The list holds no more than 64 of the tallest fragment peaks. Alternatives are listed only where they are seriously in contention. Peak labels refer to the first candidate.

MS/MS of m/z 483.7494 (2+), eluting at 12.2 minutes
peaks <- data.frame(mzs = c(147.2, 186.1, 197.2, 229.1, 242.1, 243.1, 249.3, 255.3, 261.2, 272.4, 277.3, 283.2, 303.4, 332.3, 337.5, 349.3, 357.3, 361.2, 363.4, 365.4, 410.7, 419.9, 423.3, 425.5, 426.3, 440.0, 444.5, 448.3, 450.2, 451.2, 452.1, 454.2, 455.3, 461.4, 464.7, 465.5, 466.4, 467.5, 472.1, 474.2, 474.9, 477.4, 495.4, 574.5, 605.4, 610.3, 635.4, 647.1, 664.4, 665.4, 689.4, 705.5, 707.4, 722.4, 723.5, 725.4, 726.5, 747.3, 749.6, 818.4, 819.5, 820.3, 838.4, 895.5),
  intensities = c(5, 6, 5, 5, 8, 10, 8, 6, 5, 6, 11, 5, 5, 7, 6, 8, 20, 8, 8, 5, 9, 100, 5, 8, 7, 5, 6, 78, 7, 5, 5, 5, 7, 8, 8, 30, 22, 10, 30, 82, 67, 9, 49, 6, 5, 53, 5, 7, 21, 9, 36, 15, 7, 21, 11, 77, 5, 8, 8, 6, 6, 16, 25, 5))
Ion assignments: 147.2: y1, 242.1: b3, 332.3: y3, 357.3: b4, 363.4: y6^2, 410.7: b8^2 or y7-H2O^2, 419.9: y7^2, 448.3: y8^2, 454.2: b5-H2O, 472.1: b5, 495.4: y4, 610.3: y5, 635.4: b6, 707.4: y6-H2O, 725.4: y6, 726.5: y6 isotope, 820.3: b8, 838.4: y7, 895.5: y8
Candidates, best first: {"AGLDDYGKK": "secure"}
Elemental formula: C42H67N11O15 | Error: +2.5 ppm | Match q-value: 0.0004 | Precursor neutral mass: 965.484 Da

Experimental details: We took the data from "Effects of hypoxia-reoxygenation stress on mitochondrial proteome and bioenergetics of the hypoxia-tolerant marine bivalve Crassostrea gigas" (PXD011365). The biological source of the sample is Magallana gigas. Sample details: material: gill mitochondria. Digestion was done with trypsin. Method used for fragmentation: CID. Low-resolution MS/MS; allow 0.5 m/z on fragment masses.